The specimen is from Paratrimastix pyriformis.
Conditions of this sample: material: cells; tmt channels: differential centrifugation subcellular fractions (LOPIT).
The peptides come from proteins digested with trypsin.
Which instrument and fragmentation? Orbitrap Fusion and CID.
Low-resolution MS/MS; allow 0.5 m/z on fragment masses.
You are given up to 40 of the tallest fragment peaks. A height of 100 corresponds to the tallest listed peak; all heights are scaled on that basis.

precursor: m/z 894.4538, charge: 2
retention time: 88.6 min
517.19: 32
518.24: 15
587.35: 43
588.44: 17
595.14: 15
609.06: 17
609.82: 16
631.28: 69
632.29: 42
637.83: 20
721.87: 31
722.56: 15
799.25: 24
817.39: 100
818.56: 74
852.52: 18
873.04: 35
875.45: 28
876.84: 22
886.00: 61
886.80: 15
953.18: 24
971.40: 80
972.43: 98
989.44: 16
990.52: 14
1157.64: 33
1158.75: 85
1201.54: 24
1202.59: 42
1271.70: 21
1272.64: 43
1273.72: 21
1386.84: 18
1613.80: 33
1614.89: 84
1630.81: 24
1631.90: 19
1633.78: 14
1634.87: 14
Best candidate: (tmt)-GTENPAGDTQ(deam)ALLDR
Assignment confidence: 0.98
PTMs: a TMT 6/10/11-plex tag on the N-terminus and deamidation on Q10
Molecular formula: C71[13C]4H123N20[15N]O29
Calculated mass: 1786.8900 Da
Error: +1.7 ppm
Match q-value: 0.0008
Observed mass: 1786.893 Da
Labelled peaks: b3 517.19 | b3 iso1 518.24 | y5 587.35 | y5 iso1 588.44 | b4 631.28 | b6 799.25 | y7 817.39 | b8 971.40 | y9 989.44 | y11 1157.64 | b10 1201.54 | y12 1271.70 | b11 1272.64 | b11 iso1 1273.72 | b14 1613.80